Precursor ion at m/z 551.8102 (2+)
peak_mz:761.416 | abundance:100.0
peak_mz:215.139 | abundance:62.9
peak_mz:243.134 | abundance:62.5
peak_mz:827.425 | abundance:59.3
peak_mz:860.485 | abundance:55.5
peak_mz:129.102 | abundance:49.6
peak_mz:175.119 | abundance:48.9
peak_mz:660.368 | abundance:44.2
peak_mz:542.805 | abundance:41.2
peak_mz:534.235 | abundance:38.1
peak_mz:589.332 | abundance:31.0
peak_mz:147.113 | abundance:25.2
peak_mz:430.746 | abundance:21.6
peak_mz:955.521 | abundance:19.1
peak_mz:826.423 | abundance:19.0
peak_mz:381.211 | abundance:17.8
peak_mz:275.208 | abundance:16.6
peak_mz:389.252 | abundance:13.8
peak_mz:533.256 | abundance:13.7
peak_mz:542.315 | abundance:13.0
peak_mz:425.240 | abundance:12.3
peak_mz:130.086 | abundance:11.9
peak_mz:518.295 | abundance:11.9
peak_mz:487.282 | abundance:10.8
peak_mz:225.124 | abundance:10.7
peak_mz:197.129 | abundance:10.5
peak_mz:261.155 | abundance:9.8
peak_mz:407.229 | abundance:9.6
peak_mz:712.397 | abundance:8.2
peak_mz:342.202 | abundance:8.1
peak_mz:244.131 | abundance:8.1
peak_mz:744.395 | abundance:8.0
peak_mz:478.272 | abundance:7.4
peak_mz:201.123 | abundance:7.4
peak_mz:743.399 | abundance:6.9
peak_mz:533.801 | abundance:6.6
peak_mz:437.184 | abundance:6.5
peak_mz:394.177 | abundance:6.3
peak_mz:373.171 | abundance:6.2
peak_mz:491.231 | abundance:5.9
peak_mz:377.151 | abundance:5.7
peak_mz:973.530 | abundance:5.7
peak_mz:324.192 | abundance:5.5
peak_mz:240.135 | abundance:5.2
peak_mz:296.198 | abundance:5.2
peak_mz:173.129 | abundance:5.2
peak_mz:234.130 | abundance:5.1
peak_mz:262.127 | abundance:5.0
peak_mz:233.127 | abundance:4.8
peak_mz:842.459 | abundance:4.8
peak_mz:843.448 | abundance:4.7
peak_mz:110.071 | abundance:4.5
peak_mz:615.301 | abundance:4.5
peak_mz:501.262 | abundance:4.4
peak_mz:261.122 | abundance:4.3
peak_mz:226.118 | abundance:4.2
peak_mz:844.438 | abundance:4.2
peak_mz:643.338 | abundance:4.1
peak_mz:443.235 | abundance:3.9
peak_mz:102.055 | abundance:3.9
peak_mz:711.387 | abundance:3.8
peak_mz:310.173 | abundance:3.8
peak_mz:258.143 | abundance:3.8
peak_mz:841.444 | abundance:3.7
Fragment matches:
y1 +K	147.113
y2 +N	261.155
y3 +K	389.252
y4 +E	518.295
y5 +A	589.332
y6 +A	660.368
y7 +T	761.416
y7 2+	381.211
y8 +V	860.485
y8 2+	430.746
b2 +EL	243.134
b3 +V	342.202
b8	842.459
y1-H2O	129.102
y1-NH3	130.086
y2-NH3	244.131
y4-NH3	501.262
y6-NH3	643.338
y7-H2O	743.399
y7-NH3	744.395
b2-H2O	225.124
b3-H2O	324.192
b4-H2O	425.240
a1	102.055
a2	215.139
parent-H2O 2+	542.805
int VT-CO	173.129
int VT	201.123
int EK-H2O	240.135
int EK	258.143
int TAAE	373.171
Sequences that fit:
* ELVTAAEKNK - 0.99
Modified residues: none; Formula: C47H83N13O17; Theoretical neutral mass: 1101.6030 Da; Error: +2.6 ppm; Share of listed intensity explained: 64%; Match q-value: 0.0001; Protein: Homoserine dehydrogenase (hom, Q6LWK7); Taxon: Methanococcus maripaludis; Neutral mass: 1101.606 Da

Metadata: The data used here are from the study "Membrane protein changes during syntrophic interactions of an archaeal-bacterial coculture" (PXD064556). Species listed for the study: Nitratidesulfovibrio vulgaris str. Hildenborough and Methanococcus maripaludis S2. The protease here was trypsin. Instrument used: Orbitrap Exploris 480. Fragmentation used: HCD.